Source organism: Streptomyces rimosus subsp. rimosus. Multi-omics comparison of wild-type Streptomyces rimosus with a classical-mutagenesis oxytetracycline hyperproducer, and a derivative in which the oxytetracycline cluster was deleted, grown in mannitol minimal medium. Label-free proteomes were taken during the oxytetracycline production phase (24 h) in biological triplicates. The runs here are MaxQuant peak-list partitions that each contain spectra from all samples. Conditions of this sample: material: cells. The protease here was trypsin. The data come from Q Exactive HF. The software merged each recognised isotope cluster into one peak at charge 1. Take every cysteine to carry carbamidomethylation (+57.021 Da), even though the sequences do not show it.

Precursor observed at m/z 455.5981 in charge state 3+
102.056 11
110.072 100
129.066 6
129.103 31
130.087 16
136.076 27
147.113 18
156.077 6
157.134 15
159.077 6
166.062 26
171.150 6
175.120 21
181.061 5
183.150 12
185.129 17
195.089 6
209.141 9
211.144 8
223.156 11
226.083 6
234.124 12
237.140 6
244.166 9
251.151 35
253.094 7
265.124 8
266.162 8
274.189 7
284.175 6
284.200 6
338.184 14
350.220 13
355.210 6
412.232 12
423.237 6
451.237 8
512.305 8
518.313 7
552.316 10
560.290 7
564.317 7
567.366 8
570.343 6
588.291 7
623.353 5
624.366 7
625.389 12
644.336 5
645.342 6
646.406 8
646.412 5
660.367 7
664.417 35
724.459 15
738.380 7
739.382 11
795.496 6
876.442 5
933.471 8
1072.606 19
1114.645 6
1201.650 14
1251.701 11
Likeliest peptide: IHVVDHPLVAHK (0.99)
Modifications: none | Molecular formula: C63H101N19O15 | Theoretical neutral mass: 1363.7725 Da | Error: +0.0 ppm | Share of listed intensity explained: 44% | Bonds covered: 9 of 11 | Precursor neutral mass: 1363.772 Da | Order not fixed by the main ion series: V4-D5, L8-V9
Fragment assignments: 110.07 immonium H; 129.10 y1-H2O; 130.09 y1-NH3; 147.11 y1; 223.16 a2; 251.15 b2; 266.16 y2-H2O; 284.18 y2; 284.20 internal-LVA; 338.18 y3-NH3; 350.22 b3; 355.21 y3; 518.31 internal-PLVAH; 564.32 b5; 567.37 y5; 664.42 y6; 1114.65 y10; 1251.70 y11